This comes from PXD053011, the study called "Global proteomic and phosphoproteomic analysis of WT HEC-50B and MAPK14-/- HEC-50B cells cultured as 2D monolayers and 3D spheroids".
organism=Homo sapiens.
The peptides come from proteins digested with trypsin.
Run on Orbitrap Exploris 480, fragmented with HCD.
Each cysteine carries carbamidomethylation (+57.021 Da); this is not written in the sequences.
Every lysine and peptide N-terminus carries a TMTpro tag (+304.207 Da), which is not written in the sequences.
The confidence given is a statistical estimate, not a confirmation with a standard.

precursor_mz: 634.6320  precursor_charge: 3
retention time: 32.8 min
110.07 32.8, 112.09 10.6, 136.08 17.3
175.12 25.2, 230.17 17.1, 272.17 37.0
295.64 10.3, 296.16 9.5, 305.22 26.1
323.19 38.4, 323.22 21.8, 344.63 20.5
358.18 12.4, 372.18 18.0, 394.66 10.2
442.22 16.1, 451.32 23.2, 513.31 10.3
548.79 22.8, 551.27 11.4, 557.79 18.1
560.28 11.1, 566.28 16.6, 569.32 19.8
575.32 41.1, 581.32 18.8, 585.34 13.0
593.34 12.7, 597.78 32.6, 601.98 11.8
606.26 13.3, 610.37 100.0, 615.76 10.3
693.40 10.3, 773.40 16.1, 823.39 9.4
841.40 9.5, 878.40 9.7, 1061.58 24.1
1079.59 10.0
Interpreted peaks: [(175.12, "y1"), (513.31, "y4"), (610.37, "y5"), (372.18, "b3 2+"), (593.34, "y5-NH3"), (693.40, "y6-H3PO4"), (1061.58, "y10-H3PO4"), (323.19, "b3-H3PO4 2+"), (597.78, "b8-H3PO4 2+"), (601.98, "prec-H3PO4 3+"), (112.09, "immonium R-NH3"), (305.22, "whole tag")]
Sequence: DRS(+79.97)PAAET(+79.97)PPLQR
Chance of being right: 90%
Calculated monoisotopic mass: 1900.8770 Da | Precursor mass error: -1.5 ppm | Bonds covered: 4 of 12 | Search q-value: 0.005 | Order not fixed by the main ion series: D1-S3, P4-T8, P10-Q12